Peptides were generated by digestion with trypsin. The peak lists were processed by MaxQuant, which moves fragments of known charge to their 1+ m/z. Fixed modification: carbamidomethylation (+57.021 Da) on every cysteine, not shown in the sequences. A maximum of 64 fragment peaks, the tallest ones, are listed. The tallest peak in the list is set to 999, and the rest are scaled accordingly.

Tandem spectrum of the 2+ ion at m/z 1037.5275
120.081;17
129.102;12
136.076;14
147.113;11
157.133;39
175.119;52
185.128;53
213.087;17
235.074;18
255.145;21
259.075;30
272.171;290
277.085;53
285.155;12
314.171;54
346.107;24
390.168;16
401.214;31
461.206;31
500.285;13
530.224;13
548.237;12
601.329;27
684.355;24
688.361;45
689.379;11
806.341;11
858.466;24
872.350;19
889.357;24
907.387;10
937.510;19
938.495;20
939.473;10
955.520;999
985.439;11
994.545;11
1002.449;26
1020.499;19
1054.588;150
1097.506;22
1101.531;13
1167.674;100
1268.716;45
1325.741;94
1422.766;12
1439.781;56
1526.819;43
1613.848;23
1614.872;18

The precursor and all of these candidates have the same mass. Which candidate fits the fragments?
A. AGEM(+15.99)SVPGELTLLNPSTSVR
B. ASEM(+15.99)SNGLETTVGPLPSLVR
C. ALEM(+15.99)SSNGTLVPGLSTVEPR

C, that is, ALEM(+15.99)SSNGTLVPGLSTVEPR. Ion types: b and y; matched: 1 for A, 3 for B and 21 for C.

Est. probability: 0.99
Identified fragments: 955.520 y9+; 272.171 y2+; 1054.588 y10+; 1167.674 y11+; 1325.741 y13+; 1439.781 y14+; 314.171 b3+; 277.085 EM(+15.99) internal; 185.128 b2+; 175.119 y1+; 688.361 y6+; 1268.716 y12+; 1526.819 y15+; 157.133 a2+; 461.206 b4+; 401.214 y3+; 259.075 EM(+15.99)-H2O internal; 601.329 y5+; 1002.449 b10-H2O+; 858.466 y8+; 1613.848 y16+; 255.145 y2-NH3+; 938.495 y9-NH3+; 937.510 y9-H2O+; 235.074 M(+15.99)S internal; 390.168 LEM(+15.99) internal; 500.285 y4+; 1101.531 b11-H2O+; 530.224 b5-H2O+; 1422.766 y14-NH3+; 548.237 b5+; 806.341 b8+; 907.387 b9+